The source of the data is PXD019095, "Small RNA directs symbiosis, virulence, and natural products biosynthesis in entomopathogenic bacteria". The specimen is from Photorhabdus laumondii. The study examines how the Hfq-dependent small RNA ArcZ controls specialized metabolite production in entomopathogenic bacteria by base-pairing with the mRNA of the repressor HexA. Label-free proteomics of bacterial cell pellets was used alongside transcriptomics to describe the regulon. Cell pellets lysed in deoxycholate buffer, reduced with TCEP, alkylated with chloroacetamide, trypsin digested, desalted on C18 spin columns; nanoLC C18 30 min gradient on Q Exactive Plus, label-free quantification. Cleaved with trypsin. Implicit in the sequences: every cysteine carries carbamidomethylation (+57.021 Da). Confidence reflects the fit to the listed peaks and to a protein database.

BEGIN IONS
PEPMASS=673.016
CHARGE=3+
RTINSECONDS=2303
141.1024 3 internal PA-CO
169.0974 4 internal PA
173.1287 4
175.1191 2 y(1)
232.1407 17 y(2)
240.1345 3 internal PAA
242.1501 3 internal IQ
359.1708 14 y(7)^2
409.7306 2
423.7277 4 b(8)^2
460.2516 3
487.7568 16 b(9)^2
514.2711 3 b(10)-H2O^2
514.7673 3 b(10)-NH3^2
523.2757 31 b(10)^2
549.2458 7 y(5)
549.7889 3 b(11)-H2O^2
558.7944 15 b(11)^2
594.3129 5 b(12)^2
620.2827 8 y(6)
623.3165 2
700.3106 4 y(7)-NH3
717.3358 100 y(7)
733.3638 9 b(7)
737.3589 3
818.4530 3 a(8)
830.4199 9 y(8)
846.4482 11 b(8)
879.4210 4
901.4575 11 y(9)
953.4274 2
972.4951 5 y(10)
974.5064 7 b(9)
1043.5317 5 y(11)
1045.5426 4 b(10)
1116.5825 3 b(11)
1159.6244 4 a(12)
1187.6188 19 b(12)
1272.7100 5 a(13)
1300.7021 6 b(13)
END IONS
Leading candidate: GYSRPTAIQAAAIPAAMDGR
Match confidence: very high, 99%
Theoretical neutral mass: 2016.0211 Da | Bonds covered: 11 of 19 | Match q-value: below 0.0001 | From protein: ATP-dependent RNA helicase SrmB (srmB, A0A6L9JNU2) | Residues: 23-42 | Neutral mass: 2016.026 Da